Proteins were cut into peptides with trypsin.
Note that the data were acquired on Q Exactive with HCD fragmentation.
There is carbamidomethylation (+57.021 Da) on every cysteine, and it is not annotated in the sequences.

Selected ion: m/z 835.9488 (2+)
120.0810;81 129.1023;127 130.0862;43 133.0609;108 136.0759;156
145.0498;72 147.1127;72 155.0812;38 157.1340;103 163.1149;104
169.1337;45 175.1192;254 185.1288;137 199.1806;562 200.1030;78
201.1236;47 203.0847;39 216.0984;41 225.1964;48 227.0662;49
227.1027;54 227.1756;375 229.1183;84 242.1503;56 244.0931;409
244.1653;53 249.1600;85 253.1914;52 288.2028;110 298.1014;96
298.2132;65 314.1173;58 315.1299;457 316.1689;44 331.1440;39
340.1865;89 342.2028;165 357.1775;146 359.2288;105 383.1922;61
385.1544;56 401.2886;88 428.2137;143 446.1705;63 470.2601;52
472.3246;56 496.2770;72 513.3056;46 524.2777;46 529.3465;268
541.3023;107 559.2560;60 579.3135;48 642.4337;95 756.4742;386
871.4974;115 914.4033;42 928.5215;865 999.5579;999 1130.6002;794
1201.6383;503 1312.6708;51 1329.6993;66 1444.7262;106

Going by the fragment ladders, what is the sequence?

In neutral form, the 2+ precursor at m/z 835.9488 has a mass of 1669.883 Da.

The y ladder begins at 19.018 (water plus a proton) and is read from the C-terminus:
y1 175.1192: +156.1014 = R
y2 288.2028: +113.0836 = L/I
y3 401.2886: +113.0858 = L/I
y4 472.3246: +71.0360 = A
y5 529.3465: +57.0219 = G
y6 642.4337: +113.0872 = L/I
y7 756.4742: +114.0405 = N
y8 871.4974: +115.0232 = D
y9 928.5215: +57.0241 = G
y10 999.5579: +71.0364 = A
y11 1130.6002: +131.0423 = M
y12 1201.6383: +71.0381 = A
y13 1329.6993: +128.0610 = Q
y14 1444.7262: +115.0269 = D
Intact peptide (MH+) less the final y ion: 226.16 = maybe L/I + L/I

b series, N-terminal end first, starting from the mass of a proton (1.007):
b2 227.1756: +226.1683 = maybe L/I + L/I
b3 342.2028: +115.0272 = D
b4 470.2601: +128.0573 = Q
b5 541.3023: +71.0422 = A

Reading, N- to C-terminus: [226.1683]DQAMAGDNLGALLR (unresolved stretches are given as masses). L = Leu or Ile.

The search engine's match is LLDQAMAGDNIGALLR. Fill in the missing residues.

- LL: calculated 226.168, observed 226.1683
Its calculated mass is 1669.882 Da, and the precursor gives 1669.883.

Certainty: 99%
Identified fragments:
internal AL-CO: 157.1340
y1: 175.1192
internal AL: 185.1288
a2: 199.1806
internal QA: 200.1030
internal LD-CO: 201.1236
internal AM: 203.0847
internal DQ-CO: 216.0984
b2: 227.1756
internal LD: 229.1183
internal IGA: 242.1503
internal DQ: 244.0931
y2: 288.2028
internal ALL: 298.2132
internal DQA: 315.1299
internal QAM: 331.1440
b3: 342.2028
internal LDQ: 357.1775
y3: 401.2886
internal LDQA: 428.2137
internal DQAM: 446.1705
b4: 470.2601
y4: 472.3246
a5: 513.3056
b5-NH3: 524.2777
y5: 529.3465
b5: 541.3023
y6: 642.4337
y7: 756.4742
y8: 871.4974
y9: 928.5215
y10: 999.5579
y11: 1130.6002
y12: 1201.6383
y13-NH3: 1312.6708
y13: 1329.6993
y14: 1444.7262